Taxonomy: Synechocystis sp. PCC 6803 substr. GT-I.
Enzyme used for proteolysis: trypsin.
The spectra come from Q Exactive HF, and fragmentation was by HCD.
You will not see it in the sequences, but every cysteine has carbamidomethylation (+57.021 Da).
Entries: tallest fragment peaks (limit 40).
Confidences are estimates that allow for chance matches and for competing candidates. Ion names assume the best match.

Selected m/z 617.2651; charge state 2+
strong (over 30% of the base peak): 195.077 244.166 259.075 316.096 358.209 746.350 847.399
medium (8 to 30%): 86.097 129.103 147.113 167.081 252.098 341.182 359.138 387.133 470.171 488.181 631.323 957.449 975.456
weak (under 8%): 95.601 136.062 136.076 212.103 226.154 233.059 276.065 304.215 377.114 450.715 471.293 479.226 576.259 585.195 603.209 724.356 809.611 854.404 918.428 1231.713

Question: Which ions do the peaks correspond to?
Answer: 316.096 is b3; 244.166 is y2; 847.399 is y7; 259.075 is b2; 195.077 is b2-CH4SO; 746.350 is y6; 358.209 is y3; 631.323 is y5; 975.456 is y9; 387.133 is b4; 488.181 is b5; 359.138 is a4; 341.182 is y3-NH3; 129.103 is y1-H2O; 470.171 is b5-H2O; 252.098 is b3-CH4SO; 957.449 is y9-H2O; 147.113 is y1; 86.097 is imm. L/I; 471.293 is y4; 450.715 is y8-H2O²⁺; 212.103 is internal NP; 585.195 is b6-H2O; 479.226 is y9-H2O²⁺; 603.209 is b6; 226.154 is y2-H2O; 918.428 is y8; 276.065 is internal DC; 377.114 is internal TDC

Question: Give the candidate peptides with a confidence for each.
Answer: [Gln->pyro-Glu]-QM[Oxidation]GATDCINPK 99%

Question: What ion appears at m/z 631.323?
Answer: The annotation at m/z 631.323 is y5, which stands for the last 5 residues (CINPK), charge 1+.

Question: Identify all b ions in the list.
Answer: b2, b3, b4, b5 and b6.

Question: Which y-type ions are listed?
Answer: y1, y2, y3, y4, y5, y6, y7, y8 and y9.

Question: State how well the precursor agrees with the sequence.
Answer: Taking 617.2656 as the calculated m/z, the error equals -0.7 ppm.